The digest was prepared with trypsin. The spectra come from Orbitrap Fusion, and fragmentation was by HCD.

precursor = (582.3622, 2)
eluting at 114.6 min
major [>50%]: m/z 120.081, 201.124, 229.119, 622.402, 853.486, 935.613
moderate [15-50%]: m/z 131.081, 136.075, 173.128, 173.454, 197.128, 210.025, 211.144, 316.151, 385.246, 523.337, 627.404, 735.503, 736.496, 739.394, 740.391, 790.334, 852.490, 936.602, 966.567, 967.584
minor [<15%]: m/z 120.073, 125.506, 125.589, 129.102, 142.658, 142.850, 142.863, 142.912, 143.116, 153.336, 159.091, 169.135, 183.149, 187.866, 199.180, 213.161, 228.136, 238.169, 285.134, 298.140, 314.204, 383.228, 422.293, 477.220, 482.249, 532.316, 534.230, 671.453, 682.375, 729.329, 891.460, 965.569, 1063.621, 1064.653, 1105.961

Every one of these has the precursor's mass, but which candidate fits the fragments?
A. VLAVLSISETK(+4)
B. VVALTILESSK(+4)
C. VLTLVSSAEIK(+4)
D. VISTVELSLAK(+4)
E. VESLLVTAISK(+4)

(E)

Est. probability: 0.99
Interpreted peaks: 238.169: y2, 422.293: y4, 523.337: y5, 622.402: y6, 735.503: y7, 935.613: y9, 1064.653: y10, 229.119: b2, 316.151: b3, 298.140: b3-H2O, 201.124: a2, 385.246: internal LVTA